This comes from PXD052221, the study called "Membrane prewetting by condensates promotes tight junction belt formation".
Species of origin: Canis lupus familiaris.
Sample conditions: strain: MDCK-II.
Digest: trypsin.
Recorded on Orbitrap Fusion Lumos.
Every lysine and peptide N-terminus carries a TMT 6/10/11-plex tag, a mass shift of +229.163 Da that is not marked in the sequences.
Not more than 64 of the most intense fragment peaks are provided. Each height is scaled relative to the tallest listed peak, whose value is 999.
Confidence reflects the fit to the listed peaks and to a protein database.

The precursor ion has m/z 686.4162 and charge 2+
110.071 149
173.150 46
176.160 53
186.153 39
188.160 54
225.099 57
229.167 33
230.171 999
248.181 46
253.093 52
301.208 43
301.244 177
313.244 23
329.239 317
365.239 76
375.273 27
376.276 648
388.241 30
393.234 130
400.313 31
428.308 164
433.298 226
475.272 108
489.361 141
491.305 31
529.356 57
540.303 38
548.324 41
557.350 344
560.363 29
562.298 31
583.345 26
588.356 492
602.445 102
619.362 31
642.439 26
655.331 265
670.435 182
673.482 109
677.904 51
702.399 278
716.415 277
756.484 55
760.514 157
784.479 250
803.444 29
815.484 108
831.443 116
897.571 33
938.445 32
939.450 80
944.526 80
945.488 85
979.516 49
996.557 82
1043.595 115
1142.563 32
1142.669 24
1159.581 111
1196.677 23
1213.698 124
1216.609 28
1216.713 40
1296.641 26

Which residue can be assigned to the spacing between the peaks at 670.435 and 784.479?
The distance between the peaks is 114.044, which fits the residue mass of asparagine (N), 114.043.

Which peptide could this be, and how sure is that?
VVELNPDK - 0.99

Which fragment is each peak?
y1 (376.28), y2 (491.31), y3 (588.36), y4 (702.40), y5 (815.48), y6 (944.53), y7 (1043.60), b1 (329.24), b2 (428.31), b3 (557.35), b4 (670.44), b5 (784.48), b7 (996.56), a1 (301.24), a2 (400.31), a3 (529.36), a4 (642.44), a5 (756.48), parent-NH3^2+ (677.90), intact tag (230.17)

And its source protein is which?
Sulfide:quinone oxidoreductase, mitochondrial (SQOR, A0A8C0RIL1), residues 118 to 125.

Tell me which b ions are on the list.
b1, b2, b3, b4, b5 and b7.